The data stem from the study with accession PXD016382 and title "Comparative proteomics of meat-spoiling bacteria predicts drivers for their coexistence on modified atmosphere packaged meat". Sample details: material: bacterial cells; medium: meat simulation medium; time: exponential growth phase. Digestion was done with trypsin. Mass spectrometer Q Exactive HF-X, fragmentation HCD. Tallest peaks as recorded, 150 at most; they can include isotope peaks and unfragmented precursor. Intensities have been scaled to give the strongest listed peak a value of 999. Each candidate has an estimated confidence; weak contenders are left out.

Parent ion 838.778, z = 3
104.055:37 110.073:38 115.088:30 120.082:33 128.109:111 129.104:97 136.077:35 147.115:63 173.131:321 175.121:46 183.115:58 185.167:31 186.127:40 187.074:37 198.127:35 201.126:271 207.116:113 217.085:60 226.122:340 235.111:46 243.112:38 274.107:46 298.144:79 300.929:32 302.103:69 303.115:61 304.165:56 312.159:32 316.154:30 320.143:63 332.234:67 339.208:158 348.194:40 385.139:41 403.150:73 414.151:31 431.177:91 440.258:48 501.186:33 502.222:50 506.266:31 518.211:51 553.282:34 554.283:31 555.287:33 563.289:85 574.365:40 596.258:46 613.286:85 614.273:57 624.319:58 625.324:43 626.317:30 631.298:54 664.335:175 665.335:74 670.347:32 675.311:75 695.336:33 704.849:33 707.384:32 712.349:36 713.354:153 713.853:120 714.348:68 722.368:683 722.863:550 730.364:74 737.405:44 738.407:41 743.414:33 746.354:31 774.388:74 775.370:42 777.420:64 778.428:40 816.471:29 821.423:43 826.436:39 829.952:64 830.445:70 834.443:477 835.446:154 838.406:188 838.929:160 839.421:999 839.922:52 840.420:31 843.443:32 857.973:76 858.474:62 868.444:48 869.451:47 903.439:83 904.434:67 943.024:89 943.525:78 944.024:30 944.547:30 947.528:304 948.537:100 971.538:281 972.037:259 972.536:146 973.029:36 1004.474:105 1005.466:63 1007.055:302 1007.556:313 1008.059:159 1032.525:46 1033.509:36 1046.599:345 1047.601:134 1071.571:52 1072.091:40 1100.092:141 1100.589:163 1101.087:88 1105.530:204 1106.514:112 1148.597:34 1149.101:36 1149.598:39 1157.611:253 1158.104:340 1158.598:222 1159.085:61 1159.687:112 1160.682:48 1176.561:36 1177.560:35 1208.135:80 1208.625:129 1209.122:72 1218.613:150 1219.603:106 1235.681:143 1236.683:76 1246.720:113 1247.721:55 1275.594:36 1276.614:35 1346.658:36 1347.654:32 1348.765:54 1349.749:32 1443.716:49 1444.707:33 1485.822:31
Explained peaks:
m/z 110.073: H immonium
m/z 129.104: y_1-H2O
m/z 136.077: Y immonium
m/z 147.115: y_1
m/z 173.131: a_2
m/z 183.115: b_2-H2O
m/z 201.126: b_2
m/z 274.107: TDG internal
m/z 298.144: b_3-H2O
m/z 302.103: DGE internal
m/z 316.154: b_3
m/z 332.234: y_3
m/z 403.150: TDGE internal
m/z 502.222: b_5
m/z 574.365: y_5
m/z 743.414: y_13^2
m/z 857.973: y_15^2
m/z 858.474: y_15^2 iso1
m/z 943.024: y_17^2
m/z 943.525: y_17^2 iso1
m/z 944.024: y_17^2 iso2
m/z 944.547: y_8
m/z 971.538: y_18^2
m/z 972.037: y_18^2 iso1
m/z 972.536: y_18^2 iso2
m/z 973.029: y_18^2 iso3
m/z 1007.055: y_19^2
m/z 1007.556: y_19^2 iso1
m/z 1008.059: y_19^2 iso2
m/z 1071.571: y_20^2
m/z 1100.092: y_21^2
m/z 1100.589: y_21^2 iso1
m/z 1101.087: y_21^2 iso2
m/z 1148.597: y_22-H2O^2
m/z 1149.101: y_22-H2O^2 iso1
m/z 1149.598: y_22-H2O^2 iso2
m/z 1157.611: y_22^2
m/z 1158.104: y_22^2 iso1
m/z 1158.598: y_22^2 iso2
m/z 1208.135: y_23^2
m/z 1235.681: y_11
m/z 1236.683: y_11 iso1
m/z 1348.765: y_12
m/z 1485.822: y_13
Peptide: VTDGEAGGITQHIGAYQLELEGKK
Confidence: very high
Elemental formula: C109H176N30O38 | Calculated mass: 2513.2762 Da | Intensity explained: 33% | Bond coverage: 15 of 23 | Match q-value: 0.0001
Further peaks fit a co-eluting peptide: MGNQSIVIGITGGTGSGK [z=2] - b_3 303.115, y_4 348.194, b_4 431.177, y_6 506.266, b_5 518.211, y_7 563.289, b_6 631.298, y_8 664.335, b_7 730.364, y_9 777.420, y_10 834.443, y_11 947.528, y_12 1046.599, y_13 1159.687, y_14 1246.720